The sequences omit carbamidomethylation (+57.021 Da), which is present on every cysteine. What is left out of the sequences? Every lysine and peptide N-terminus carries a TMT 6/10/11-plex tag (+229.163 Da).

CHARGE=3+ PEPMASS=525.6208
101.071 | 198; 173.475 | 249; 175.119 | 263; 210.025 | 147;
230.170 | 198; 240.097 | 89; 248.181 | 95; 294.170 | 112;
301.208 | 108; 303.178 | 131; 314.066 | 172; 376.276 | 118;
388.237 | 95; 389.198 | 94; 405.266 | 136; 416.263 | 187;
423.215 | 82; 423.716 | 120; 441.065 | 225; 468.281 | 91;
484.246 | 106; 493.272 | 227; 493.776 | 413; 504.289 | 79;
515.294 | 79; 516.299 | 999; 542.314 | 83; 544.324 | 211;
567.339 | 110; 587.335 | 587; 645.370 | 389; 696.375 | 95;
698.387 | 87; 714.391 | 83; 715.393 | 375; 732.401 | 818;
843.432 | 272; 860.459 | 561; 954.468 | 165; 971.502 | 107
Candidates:
* ASQAQQSTQLQR	0.99
Modified residues: only the fixed ones
Theoretical neutral mass: 1573.8375 Da
Backbone bonds with an ion: 11 of 11
Observed mass: 1573.841 Da
Matched peaks: 175.119 -> y1; 303.178 -> y2; 416.263 -> y3; 544.324 -> y4; 645.370 -> y5; 732.401 -> y6; 860.459 -> y7; 301.208 -> b1; 388.237 -> b2; 516.299 -> b3; 587.335 -> b4; 715.393 -> b5; 714.391 -> y6-H2O; 843.432 -> y7-NH3; 971.502 -> y8-NH3; 101.071 -> imm(Q); 230.170 -> intact tag

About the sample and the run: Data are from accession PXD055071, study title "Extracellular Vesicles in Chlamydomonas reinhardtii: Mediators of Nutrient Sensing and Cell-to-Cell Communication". Organism of origin: Chlamydomonas reinhardtii. Conditions of this sample: material: extracellular vesicles from culture medium. Digestion of the proteins employed trypsin. Fragmentation was carried out by HCD, with Orbitrap Fusion as the instrument.